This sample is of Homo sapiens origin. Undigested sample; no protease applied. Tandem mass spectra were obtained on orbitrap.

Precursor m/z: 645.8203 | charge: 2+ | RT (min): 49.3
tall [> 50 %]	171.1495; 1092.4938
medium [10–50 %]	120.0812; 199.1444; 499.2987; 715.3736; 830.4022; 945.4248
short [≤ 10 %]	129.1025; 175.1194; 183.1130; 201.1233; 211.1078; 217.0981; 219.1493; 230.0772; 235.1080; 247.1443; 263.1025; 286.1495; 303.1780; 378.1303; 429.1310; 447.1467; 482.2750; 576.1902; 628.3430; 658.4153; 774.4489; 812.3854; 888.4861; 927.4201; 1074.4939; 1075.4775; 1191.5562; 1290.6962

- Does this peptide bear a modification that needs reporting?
  None to report.

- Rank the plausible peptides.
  {"VVFDDSEPVQR": 0.99}

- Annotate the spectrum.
  175.12  y1
303.18  y2
499.30  y4
628.34  y5
715.37  y6
830.40  y7
945.42  y8
1092.49  y9
1191.56  y10
199.14  b2
286.15  y2-NH3
482.28  y4-NH3
812.39  y7-H2O
927.42  y8-H2O
1074.49  y9-H2O
1075.48  y9-NH3
171.15  a2
219.15  int(VF-CO)
235.11  int(FD-CO)
247.14  int(VF)
263.10  int(FD)
378.13  int(FDD)
120.08  imm F

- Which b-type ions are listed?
  b2.